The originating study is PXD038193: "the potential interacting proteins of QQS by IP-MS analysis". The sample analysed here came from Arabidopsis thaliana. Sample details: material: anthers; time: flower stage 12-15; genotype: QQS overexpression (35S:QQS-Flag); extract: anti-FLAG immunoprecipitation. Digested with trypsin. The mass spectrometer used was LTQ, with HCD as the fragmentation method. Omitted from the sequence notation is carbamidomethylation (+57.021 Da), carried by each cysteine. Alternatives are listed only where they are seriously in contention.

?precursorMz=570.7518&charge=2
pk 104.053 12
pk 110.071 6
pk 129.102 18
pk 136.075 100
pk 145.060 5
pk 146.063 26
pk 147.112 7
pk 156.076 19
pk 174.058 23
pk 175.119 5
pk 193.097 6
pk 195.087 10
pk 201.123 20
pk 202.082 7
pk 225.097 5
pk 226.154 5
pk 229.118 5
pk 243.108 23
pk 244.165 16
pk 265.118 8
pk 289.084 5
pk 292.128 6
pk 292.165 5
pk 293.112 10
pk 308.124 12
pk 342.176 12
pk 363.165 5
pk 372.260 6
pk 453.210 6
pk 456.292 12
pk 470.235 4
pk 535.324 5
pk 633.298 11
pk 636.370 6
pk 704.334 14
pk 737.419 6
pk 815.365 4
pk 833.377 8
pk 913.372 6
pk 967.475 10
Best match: SGYEAYQVSH [99%]
Mods: none; Calculated mass: 1139.4884 Da; Precursor error: +0.6 ppm; Share of listed intensity explained: 54%; Bond coverage: 8 of 9; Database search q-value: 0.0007; Measured neutral mass: 1139.489 Da; Termini: one end was not made by the enzyme; Residues whose order the peaks leave open: S1-G2
Fragment assignments: immonium H 110.071 | immonium Y 136.075 | b2+ 145.060 | y1+ 156.076 | y2-H2O+ 225.097 | y2+ 243.108 | int YE-CO 265.118 | int YQ 292.128 | int YE 293.112 | b3+ 308.124 | y3+ 342.176 | int AYQ 363.165 | y4-NH3+ 453.210 | y4+ 470.235 | y5+ 633.298 | y6+ 704.334 | y7-H2O+ 815.365 | y7+ 833.377